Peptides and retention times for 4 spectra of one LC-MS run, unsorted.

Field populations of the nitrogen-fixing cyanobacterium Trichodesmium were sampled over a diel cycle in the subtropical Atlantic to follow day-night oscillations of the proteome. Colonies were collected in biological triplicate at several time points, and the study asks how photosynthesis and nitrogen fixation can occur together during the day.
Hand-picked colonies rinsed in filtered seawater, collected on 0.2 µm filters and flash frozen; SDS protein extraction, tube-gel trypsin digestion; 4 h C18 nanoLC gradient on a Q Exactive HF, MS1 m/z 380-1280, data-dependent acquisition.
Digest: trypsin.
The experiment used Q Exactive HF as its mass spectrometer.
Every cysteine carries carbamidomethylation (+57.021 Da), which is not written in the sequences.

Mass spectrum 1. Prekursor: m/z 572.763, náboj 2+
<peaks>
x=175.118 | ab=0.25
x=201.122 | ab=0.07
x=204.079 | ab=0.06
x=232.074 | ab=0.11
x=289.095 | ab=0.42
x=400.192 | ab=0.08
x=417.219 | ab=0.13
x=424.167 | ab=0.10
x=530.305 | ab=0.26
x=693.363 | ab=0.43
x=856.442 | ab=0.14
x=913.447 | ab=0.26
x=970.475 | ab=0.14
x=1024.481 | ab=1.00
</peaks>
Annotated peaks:
175.118 → y1 +R
417.219 → y3 +NQ
530.305 → y4 +I
693.363 → y5 +Y
856.442 → y6 +Y
289.095 → b3 +CGA
400.192 → y3-NH3
Putative peptide: CGAYYINQR [98%]
tR = 65.7 min

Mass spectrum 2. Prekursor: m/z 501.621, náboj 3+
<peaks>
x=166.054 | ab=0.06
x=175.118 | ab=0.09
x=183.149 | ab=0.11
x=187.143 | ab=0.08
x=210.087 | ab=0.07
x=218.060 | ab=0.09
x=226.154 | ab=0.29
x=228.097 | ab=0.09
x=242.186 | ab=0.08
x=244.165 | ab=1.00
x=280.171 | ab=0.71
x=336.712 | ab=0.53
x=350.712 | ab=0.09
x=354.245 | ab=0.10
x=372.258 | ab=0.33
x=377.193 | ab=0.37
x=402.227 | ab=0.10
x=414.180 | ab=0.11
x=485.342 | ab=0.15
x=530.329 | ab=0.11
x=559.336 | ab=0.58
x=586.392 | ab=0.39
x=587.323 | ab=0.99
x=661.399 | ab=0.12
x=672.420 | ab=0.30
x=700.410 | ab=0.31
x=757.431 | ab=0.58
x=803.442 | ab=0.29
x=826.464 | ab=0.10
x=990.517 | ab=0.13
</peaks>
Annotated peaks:
244.165 → y2 +PK
372.258 → y3 +K
485.342 → y4 +I
586.392 → y5 +T
803.442 → y7 +GC
402.227 → y7^2+
377.193 → b3 +YGR
587.323 → b5 +PL
700.410 → b6 +L
350.712 → b6^2+
757.431 → b7 +G
226.154 → y2-H2O
354.245 → y3-H2O
661.399 → y12-H2O^2+
559.336 → a5
672.420 → a6
218.060 → int. GC
242.186 → int. IK
Putative peptide: YGRPLLGCTIKPK [99%]
tR = 78.4 min

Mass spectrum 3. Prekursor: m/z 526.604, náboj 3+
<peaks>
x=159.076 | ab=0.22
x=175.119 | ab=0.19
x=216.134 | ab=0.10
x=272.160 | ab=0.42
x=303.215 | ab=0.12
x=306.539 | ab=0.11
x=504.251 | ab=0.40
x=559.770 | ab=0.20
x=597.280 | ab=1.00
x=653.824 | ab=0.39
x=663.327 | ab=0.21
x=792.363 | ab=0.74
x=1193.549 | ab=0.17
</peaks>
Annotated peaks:
175.119 → y1 +R
303.215 → y2 +K
663.327 → y5 +DNM
792.363 → y6 +E
504.251 → y8^2+ +SK
1193.549 → y10 +GE
597.280 → y10^2+
653.824 → y11^2+ +I
159.076 → b2 +TG
272.160 → b3 +L
559.770 → y9-H2O^2+
216.134 → int. SK
Putative peptide: TGLIGESKEDNMKR [99%]
tR = 51.3 min

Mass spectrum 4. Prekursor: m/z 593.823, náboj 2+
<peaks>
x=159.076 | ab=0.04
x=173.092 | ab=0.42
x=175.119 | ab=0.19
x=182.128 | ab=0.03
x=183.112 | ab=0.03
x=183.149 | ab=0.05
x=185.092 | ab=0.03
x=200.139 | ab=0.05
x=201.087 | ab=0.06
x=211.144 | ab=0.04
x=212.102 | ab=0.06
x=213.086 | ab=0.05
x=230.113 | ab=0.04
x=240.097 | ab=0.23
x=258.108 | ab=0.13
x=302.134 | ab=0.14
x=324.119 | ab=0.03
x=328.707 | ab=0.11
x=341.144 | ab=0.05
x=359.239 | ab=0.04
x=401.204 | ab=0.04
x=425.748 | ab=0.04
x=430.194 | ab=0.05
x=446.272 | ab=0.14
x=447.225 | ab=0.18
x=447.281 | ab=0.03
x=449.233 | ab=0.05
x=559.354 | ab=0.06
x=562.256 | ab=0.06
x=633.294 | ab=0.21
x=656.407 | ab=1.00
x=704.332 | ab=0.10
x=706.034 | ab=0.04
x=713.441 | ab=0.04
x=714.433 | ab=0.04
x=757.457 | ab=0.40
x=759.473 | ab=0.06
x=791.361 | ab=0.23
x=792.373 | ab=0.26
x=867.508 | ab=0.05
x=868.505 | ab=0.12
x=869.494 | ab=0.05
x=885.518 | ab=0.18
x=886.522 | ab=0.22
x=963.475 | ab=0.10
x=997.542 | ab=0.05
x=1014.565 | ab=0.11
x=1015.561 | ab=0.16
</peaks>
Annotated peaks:
175.119 → y1 +R
359.239 → y3 +AL
446.272 → y4 +S
559.354 → y5 +L
656.407 → y6 +P
328.707 → y6^2+
757.457 → y7 +T
885.518 → y8 +Q
1014.565 → y9 +E
173.092 → b2 +TA
302.134 → b3 +E
430.194 → b4 +Q
867.508 → y8-H2O
159.076 → int. SA
183.149 → int. PL-CO
201.087 → int. AE
211.144 → int. PL
212.102 → int. QT-H2O
230.113 → int. QT
240.097 → int. EQ-H2O
258.108 → int. EQ
Putative peptide: TAEQTPLSALR [99%]
tR = 105.4 min